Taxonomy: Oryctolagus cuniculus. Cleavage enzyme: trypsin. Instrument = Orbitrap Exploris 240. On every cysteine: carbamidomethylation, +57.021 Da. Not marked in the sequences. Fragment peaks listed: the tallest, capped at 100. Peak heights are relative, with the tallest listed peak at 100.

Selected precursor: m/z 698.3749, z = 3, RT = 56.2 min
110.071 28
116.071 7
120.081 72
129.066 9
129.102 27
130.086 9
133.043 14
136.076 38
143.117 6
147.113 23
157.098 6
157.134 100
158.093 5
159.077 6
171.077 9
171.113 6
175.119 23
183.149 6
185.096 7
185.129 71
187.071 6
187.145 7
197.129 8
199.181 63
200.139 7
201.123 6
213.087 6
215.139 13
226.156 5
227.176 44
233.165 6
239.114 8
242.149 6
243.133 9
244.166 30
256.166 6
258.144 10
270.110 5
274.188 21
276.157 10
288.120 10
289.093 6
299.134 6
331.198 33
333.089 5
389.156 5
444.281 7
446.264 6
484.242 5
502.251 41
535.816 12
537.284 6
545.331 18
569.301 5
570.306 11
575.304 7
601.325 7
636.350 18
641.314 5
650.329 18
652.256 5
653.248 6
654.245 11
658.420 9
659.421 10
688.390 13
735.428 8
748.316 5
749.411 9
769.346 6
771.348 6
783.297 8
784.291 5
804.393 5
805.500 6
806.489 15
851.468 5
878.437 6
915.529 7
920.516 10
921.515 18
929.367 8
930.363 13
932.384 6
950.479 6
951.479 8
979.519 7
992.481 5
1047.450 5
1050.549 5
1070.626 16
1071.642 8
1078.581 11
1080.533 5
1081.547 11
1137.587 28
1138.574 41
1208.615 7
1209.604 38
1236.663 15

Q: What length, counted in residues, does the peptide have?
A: It contains 20 residues.

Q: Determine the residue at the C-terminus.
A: Lysine, i.e. K.

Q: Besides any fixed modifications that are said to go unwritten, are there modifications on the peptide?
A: Negative.

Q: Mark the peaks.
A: [(147.113, "y1+"), (276.157, "y2+"), (502.251, "y4+"), (601.325, "y5+"), (851.468, "y7+"), (979.519, "y9+"), (1050.549, "y10+"), (1137.587, "y11+"), (569.301, "y11++"), (1236.663, "y12+"), (227.176, "b2+"), (129.102, "y1-H2O+"), (130.086, "y1-NH3+"), (258.144, "y2-H2O+"), (484.242, "y4-H2O+"), (199.181, "a2+"), (270.110, "internal ETG-H2O"), (288.120, "internal ETG"), (110.071, "imm. H")]

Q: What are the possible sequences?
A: ILETGETLVSAGAHLVPEEK
Estimated probability: 99%

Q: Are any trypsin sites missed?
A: None present.

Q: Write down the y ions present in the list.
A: y1, y2, y4, y5, y7, y9, y10, y11 and y12.